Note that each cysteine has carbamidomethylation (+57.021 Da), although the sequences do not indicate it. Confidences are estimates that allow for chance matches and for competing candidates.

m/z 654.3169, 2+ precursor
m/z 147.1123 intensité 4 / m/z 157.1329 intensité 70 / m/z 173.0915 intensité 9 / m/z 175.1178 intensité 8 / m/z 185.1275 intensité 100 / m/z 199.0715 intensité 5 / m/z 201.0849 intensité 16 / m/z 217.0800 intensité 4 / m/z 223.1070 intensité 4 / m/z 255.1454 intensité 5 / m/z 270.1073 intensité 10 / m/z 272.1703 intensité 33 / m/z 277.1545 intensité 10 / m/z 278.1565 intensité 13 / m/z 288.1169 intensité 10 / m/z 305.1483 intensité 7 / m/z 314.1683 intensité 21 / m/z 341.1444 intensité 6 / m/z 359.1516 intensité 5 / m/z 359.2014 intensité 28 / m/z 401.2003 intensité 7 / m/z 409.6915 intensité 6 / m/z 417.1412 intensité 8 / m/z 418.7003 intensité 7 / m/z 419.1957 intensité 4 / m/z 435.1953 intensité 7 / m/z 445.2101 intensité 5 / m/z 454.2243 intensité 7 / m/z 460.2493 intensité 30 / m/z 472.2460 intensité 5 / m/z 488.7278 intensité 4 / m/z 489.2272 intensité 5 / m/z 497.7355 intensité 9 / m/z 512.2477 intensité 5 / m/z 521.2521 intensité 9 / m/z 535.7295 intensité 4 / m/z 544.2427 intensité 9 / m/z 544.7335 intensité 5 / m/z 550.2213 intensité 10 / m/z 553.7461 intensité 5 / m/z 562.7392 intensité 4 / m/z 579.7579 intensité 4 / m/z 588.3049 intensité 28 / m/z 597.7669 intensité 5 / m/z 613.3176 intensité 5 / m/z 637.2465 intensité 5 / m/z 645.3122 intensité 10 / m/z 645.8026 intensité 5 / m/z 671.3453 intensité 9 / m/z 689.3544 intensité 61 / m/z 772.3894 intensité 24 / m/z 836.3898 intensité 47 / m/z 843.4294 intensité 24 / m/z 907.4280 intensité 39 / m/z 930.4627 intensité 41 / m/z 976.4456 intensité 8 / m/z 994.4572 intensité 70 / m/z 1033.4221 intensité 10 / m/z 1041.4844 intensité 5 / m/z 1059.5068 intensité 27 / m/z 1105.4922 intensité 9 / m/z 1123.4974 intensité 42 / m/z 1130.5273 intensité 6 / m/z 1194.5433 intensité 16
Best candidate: LAESAM(+15.99)TQTSPR
Posterior probability: 99%
Theoretical neutral mass: 1306.6187 Da; Matched intensity: 85%; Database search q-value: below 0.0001; Protein match: Regulator of spindle assembly protein 2 (rsa-2, G5EFV3); Location: 439-450; Organism: Caenorhabditis elegans; Neutral mass: 1306.619 Da; Residues the ladder does not order: none
Annotation:
175.12	y1
272.17	y2
359.20	y3
460.25	y4
588.30	y5
689.35	y6
836.39	y7
418.70	y7 2+
907.43	y8
994.46	y9
497.74	y9 2+
1123.50	y10
1194.54	y11
597.77	y11 2+
185.13	b2
314.17	b3
401.20	b4
255.15	y2-NH3
671.35	y6-H2O
772.39	y7-CH4SO
409.69	y7-H2O 2+
843.43	y8-CH4SO
445.21	y8-H2O 2+
930.46	y9-CH4SO
976.45	y9-H2O
488.73	y9-H2O 2+
1059.51	y10-CH4SO
1105.49	y10-H2O
553.75	y10-NH3 2+
157.13	a2
645.31	p-H2O 2+
645.80	p-NH3 2+
173.09	internal AE-CO
199.07	internal ES-H2O
201.08	internal AE
217.08	internal ES
270.11	internal AES-H2O
288.12	internal AES
359.15	internal AESA
489.23	y9-H2O 2+ isotope

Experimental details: The sample under study is from Caenorhabditis elegans. Recorded for this sample: material: embryos; treatment: heat stress (26 °C); extract: GFP-Trap immunoprecipitation. Digestion: trypsin. Acquired on Orbitrap Exploris 480 with HCD.